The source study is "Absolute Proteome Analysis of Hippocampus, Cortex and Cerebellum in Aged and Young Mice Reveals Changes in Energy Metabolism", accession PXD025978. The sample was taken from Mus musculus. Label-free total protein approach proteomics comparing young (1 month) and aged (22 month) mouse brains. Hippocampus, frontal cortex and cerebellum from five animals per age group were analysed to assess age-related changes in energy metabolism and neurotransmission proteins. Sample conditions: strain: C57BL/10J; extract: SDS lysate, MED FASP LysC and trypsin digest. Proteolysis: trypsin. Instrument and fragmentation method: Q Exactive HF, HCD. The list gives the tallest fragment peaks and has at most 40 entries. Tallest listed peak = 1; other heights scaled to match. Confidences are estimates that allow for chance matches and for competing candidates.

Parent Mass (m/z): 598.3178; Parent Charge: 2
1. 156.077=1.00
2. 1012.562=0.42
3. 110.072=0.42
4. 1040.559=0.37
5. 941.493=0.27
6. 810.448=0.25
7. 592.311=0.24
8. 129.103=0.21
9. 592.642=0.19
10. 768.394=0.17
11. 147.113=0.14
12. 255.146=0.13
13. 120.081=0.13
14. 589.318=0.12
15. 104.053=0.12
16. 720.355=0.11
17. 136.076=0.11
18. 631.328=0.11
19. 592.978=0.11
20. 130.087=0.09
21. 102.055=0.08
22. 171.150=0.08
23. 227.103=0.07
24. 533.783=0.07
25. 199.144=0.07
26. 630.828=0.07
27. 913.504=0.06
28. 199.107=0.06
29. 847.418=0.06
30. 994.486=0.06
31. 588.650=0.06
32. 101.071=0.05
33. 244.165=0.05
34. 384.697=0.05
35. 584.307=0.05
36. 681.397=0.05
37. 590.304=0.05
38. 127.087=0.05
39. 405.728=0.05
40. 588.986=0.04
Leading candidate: RLPVTNEMVH
Certainty: moderate
Neutral mass: 1194.621 Da
Peak annotations:
m/z 156.077: y1
m/z 1012.562: a9
m/z 110.072: imm. H
m/z 1040.559: b9
m/z 941.493: b8
m/z 810.448: b7
m/z 255.146: y2
m/z 589.318: parent-H2O²⁺
m/z 104.053: imm. M
m/z 102.055: imm. E
m/z 681.397: b6
m/z 405.728: b7²⁺